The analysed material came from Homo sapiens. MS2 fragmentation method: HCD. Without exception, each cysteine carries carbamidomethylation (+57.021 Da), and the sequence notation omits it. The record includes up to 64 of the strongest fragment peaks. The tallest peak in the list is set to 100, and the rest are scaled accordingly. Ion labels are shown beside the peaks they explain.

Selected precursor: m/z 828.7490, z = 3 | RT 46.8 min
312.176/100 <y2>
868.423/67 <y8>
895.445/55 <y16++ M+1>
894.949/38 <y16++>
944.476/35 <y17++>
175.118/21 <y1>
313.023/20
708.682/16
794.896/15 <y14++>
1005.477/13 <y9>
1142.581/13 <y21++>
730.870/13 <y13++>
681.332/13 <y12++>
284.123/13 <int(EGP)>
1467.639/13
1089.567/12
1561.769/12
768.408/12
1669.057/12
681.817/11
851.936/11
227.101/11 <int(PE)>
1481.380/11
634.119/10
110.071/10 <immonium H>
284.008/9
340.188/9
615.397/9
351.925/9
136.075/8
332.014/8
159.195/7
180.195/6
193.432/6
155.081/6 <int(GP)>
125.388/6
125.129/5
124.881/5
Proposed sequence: AEGPELVSLQVLDQHPVGTSDHR (confidence 90%)
Chemical formula: C106H170N32O37; Monoisotopic mass: 2483.2405 Da; Mass error: -6.2 ppm; Cleavages seen: 10 of 22